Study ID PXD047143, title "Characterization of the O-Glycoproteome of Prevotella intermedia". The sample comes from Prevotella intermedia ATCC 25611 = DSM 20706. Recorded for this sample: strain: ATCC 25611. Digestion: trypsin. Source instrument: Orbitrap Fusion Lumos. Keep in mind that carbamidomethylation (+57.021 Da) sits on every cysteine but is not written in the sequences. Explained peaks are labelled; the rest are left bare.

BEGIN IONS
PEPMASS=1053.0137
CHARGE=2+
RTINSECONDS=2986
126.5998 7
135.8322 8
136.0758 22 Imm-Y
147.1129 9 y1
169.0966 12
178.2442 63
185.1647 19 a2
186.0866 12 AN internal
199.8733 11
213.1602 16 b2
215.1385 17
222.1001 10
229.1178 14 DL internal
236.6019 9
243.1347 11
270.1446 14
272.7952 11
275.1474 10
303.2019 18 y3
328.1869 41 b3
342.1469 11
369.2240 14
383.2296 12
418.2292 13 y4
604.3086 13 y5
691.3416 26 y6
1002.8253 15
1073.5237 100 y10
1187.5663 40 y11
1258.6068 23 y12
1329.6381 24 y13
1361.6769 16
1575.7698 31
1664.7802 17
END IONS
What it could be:
1) IVDLDGYAANPGDISWDGVK - 0.99
Intensity explained: 57% | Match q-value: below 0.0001